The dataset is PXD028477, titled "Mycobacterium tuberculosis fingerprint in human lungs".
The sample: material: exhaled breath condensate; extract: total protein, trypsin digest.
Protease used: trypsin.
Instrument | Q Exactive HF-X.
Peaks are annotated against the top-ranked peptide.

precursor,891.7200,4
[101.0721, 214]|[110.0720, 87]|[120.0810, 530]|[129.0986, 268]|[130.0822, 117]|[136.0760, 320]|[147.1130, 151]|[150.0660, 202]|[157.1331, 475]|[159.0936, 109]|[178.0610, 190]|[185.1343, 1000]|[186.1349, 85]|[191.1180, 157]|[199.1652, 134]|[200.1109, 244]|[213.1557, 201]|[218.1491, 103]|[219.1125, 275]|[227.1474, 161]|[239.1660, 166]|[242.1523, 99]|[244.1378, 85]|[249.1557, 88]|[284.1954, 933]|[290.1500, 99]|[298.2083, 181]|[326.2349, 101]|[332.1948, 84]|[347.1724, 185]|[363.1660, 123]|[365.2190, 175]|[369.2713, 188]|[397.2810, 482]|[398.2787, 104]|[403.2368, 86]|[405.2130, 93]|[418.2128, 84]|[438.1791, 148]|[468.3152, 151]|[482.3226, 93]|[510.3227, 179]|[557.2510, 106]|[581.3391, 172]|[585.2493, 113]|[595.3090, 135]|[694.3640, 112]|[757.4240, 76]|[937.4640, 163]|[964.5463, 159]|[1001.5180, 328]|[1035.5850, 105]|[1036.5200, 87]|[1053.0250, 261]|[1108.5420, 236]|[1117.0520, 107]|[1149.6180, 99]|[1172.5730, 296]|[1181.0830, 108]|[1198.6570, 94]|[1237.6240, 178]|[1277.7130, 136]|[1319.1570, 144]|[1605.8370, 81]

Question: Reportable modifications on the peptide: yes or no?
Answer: No modification to report.

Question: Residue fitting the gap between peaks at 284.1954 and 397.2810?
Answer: The spacing comes out at 113.0856. That corresponds to leucine or isoleucine (L/I), residue mass 113.0841.

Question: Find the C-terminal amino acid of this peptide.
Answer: Lysine, symbol K.

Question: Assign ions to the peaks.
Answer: 147.1130 is y1, 218.1491 is y2, 365.2190 is y3, 595.3090 is y5, 937.4640 is y8, 1149.6180 is y10, 1277.7130 is y11, 757.4240 is y13^2, 1001.5180 is y17^2, 1053.0250 is y18^2, 1117.0520 is y19^2, 1181.0830 is y20^2, 1237.6240 is y21^2, 1319.1570 is y22^2, 284.1954 is b3, 397.2810 is b4, 1108.5420 is y19-NH3^2, 1172.5730 is y20-NH3^2, 157.1331 is a2, 191.1180 is internal AF-CO, 219.1125 is internal AF, 242.1523 is internal LQ, 290.1500 is internal AFA, 332.1948 is internal IAF, 347.1724 is internal FAQ, 363.1660 is internal AQY, 403.2368 is internal IAFA, 405.2130 is internal QYL, 101.0721 is immonium Q, 110.0720 is immonium H, 120.0810 is immonium F, 136.0760 is immonium Y

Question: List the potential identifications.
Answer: ALVLIAFAQYLQQCPFEDHVKLVNEVTEFAK 99%